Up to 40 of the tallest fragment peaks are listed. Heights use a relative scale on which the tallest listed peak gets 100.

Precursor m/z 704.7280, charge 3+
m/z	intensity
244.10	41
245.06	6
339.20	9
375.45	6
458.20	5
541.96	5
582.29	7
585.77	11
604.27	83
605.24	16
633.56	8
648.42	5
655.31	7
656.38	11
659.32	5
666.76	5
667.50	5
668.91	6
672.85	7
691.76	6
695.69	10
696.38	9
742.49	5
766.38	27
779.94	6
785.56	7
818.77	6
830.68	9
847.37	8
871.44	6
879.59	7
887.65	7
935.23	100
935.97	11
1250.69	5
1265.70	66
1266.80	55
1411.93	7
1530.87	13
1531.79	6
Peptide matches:
- (+229.16)-DLPPPPPPPQPPAPIQPQ (prob. 0.90)
Modified residues: a TMT 6/10/11-plex tag on the N-terminus; Molecular formula: C97[13C]4H155N22[15N]O26; Calculated mass: 2111.1618 Da; Precursor error: +0.2 ppm; Explained intensity: 56%; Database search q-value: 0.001; Precursor neutral mass: 2111.162 Da; Residues whose order the peaks leave open: D1-L2, P3-Q10, P11-A13, P14-I15, P17-Q18
Matched peaks: 935.23 is b16^2+, 1265.70 is b10, 1266.80 is b10 isotope, 244.10 is y2, 766.38 is b13^2+, 1530.87 is b13, 847.37 is y8, 633.56 is b10^2+, 672.85 is b11-H2O^2+, 582.29 is y5, 871.44 is b15^2+, 1531.79 is b13 isotope, 458.20 is b2

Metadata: Material from Homo sapiens was analysed. Conditions of this sample: fraction: 18. Proteins were subjected to digestion with trypsin. Tandem mass spectra were obtained on Orbitrap Fusion Lumos by means of CID fragmentation. Expect fragment mass errors of up to 0.5 m/z.